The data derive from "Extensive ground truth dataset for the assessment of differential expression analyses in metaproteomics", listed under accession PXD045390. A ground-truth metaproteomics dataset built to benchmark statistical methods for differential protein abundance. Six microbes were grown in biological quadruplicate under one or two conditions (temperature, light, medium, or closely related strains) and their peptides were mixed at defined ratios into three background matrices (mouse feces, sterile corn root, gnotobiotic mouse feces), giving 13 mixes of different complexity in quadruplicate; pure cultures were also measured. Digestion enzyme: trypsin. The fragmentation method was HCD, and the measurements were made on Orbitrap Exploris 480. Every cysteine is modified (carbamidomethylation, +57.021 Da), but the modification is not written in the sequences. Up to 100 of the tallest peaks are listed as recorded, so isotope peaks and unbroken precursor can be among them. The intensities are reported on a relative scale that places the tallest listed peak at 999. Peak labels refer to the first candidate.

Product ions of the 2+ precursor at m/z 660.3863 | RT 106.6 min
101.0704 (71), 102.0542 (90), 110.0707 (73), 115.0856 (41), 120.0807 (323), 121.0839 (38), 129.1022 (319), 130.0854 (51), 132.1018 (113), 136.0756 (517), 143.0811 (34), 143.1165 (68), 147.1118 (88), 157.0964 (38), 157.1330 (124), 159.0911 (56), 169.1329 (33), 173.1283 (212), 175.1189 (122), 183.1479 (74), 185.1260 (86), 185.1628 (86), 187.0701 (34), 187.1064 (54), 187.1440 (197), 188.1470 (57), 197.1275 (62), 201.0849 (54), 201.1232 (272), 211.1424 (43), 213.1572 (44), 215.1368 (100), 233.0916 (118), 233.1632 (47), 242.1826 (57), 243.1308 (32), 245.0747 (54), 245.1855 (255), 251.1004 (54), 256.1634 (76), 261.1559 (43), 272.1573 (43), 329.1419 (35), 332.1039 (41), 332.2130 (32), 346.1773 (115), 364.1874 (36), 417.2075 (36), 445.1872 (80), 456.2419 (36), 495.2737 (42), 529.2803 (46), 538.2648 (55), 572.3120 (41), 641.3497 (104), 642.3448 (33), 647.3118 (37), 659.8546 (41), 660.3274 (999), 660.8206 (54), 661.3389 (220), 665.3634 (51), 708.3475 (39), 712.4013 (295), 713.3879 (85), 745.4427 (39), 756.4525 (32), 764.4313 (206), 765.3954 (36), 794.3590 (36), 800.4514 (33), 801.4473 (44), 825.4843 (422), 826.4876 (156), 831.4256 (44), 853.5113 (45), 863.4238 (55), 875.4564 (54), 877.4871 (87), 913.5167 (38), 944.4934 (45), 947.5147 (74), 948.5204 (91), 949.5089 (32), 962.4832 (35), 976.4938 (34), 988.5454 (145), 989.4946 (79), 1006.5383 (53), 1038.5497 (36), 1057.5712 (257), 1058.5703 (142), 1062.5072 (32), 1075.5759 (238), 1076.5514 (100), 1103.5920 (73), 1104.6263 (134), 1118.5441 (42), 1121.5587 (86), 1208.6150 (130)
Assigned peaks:
immonium Q	101.07
immonium E	102.05
y(1)	132.10
immonium Y	136.08
b(2)	242.18
y(2)	245.19
int. AAI	256.16
y(3)	332.21
int. IYS-H2O	346.18
int. IYS	364.19
y(4)	495.27
b(10)-H2O^2+	529.28
b(6)	641.35
b(7)	712.40
b(8)	825.48
b(8) isotope	826.49
b(9)	988.55
b(10)-H2O	1057.57
b(10)-H2O isotope	1058.57
b(10)	1075.58
Hits:
1) LKQEAAAIYSLL, probability 90%
PTMs: none; Elemental formula: C61H102N14O18; Calculated monoisotopic mass: 1318.7497 Da; Precursor error: +6.4 ppm; Cleavages seen: 7 of 11; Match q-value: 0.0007; Neutral mass: 1318.758 Da; Order taken from the database: L1-K2, Q3-A6